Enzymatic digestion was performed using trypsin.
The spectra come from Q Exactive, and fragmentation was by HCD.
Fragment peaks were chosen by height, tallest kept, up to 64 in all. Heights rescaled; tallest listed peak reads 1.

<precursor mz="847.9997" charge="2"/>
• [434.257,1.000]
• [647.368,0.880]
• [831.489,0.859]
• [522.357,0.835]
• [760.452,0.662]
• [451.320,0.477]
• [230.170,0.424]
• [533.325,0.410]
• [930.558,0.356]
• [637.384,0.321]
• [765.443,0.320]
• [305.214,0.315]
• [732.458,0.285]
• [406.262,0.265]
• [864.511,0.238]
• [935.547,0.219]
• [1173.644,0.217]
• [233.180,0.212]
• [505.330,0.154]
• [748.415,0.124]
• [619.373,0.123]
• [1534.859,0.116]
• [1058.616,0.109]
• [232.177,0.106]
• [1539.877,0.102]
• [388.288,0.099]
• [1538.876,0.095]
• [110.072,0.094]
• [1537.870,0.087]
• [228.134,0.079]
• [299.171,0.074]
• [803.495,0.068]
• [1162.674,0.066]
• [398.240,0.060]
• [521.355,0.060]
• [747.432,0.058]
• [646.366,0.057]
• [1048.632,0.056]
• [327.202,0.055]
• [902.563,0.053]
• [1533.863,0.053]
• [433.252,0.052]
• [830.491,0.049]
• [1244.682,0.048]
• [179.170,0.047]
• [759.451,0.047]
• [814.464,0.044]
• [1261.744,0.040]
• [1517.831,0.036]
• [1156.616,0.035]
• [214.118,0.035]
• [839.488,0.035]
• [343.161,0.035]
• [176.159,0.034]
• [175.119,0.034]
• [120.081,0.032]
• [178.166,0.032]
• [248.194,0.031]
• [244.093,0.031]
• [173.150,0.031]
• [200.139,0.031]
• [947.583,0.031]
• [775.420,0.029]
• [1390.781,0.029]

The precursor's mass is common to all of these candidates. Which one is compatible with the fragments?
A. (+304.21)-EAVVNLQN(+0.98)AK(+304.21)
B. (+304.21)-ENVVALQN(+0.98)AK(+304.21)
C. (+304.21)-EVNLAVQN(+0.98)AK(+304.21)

The answer is C, (+304.21)-EVNLAVQN(+0.98)AK(+304.21). b and y ion matches: 10 for A, 12 for B and 18 for C.

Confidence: near certain, 99%
Assignments:
451.320: y1
522.357: y2
637.384: y3
765.443: y4
864.511: y5
935.547: y6
1048.632: y7
1162.674: y8
1261.744: y9
434.257: b1
533.325: b2
647.368: b3
760.452: b4
831.489: b5
930.558: b6
1058.616: b7
1173.644: b8
1244.682: b9
747.432: y4-H2O
748.415: y4-NH3
814.464: b5-NH3
1156.616: b8-NH3
406.262: a1
505.330: a2
619.373: a3
732.458: a4
803.495: a5
902.563: a6
839.488: prec-NH3++
200.139: int. NL-CO
214.118: int. VN
228.134: int. NL
244.093: int. QN(+0.98)
299.171: int. NLA
327.202: int. VNL
343.161: int. VQN(+0.98)
398.240: int. VNLA
305.214: intact tag